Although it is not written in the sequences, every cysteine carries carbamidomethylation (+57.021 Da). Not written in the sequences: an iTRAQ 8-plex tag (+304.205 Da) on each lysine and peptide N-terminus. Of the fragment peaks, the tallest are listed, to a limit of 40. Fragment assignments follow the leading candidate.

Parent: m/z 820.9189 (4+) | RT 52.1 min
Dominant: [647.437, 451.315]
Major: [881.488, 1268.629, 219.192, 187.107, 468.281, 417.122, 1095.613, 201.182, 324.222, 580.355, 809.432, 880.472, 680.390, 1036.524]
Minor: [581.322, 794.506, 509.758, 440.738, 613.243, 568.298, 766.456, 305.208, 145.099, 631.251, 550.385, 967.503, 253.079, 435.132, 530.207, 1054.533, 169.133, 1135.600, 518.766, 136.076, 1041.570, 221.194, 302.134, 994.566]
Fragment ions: 187.107 -> SV internal, 302.134 -> SVD internal, 324.222 -> y3++, 451.315 -> y1, 550.385 -> y2, 581.322 -> b2, 647.437 -> y3, 680.390 -> b3, 794.506 -> y4, 809.432 -> b4, 880.472 -> b5, 967.503 -> b6, 1036.524 -> b7-H2O, 1041.570 -> y6, 1054.533 -> b7, 1135.600 -> b8-H2O, 1268.629 -> b9
Likeliest peptide: FEVEASSVDLSEIGGTADQCSFPVK 0.99
Precursor mass error: +1.0 ppm; Matched intensity: 54%; From protein: Transmembrane 9 superfamily member (C7M84_016049, A0A3R7PBH5); Taxon: Penaeus vannamei; Residues whose order the peaks leave open: F1-E2, V8-D9, L10-Q19, C20-S21

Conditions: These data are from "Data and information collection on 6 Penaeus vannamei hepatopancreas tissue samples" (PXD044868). The sample was sourced from Penaeus vannamei. Sample details: material: hepatopancreas; treatment: white spot syndrome virus infection; time: 12 h post infection. Digestion: trypsin. Spectra were acquired on Q Exactive HF.